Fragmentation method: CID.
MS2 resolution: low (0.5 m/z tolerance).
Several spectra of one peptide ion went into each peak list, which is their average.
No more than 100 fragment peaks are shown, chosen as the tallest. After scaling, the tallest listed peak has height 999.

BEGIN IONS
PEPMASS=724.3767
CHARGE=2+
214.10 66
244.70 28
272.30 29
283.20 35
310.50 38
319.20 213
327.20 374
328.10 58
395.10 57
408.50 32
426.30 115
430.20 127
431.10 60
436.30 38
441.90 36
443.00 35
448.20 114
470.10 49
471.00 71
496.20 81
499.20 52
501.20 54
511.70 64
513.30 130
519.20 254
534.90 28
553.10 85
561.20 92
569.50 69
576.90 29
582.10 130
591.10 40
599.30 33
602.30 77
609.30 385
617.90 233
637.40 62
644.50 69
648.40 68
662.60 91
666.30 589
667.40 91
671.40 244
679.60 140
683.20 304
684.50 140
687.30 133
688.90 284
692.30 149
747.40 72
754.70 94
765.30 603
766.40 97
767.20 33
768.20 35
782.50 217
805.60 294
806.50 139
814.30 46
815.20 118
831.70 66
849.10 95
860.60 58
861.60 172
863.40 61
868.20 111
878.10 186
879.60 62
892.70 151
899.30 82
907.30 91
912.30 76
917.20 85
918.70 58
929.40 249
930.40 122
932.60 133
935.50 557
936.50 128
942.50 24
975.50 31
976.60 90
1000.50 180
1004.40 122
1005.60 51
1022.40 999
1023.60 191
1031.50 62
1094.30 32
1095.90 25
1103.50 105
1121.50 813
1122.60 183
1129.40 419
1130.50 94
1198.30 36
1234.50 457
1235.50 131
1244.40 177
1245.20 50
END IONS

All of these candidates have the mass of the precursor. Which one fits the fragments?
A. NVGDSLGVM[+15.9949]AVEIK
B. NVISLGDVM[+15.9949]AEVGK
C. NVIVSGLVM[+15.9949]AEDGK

Option C, NVIVSGLVM[+15.9949]AEDGK.

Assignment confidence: near certain, 99%
Matched peaks:
* 214.10 = b2
* 319.20 = y3
* 327.20 = b3
* 426.30 = b4
* 430.20 = y4-18
* 448.20 = y4
* 496.20 = b5-17
* 501.20 = y5-18
* 511.70 = y10^2
* 513.30 = b5
* 519.20 = y5
* 561.20 = y11^2
* 617.90 = y12^2
* 666.30 = y6
* 667.40 = y6 iso1
* 683.20 = b7
* 747.40 = y7-18
* 765.30 = y7
* 766.40 = y7 iso1
* 782.50 = b8
* 912.30 = b9-17
* 929.40 = b9
* 930.40 = b9 iso1
* 935.50 = y9
* 936.50 = y9 iso1
* 1000.50 = b10
* 1004.40 = y10-18
* 1005.60 = y10-18 iso1
* 1022.40 = y10
* 1023.60 = y10 iso1
* 1103.50 = y11-18
* 1121.50 = y11
* 1122.60 = y11 iso1
* 1129.40 = b11
* 1130.50 = b11 iso1
* 1234.50 = y12
* 1235.50 = y12 iso1
* 1244.40 = b12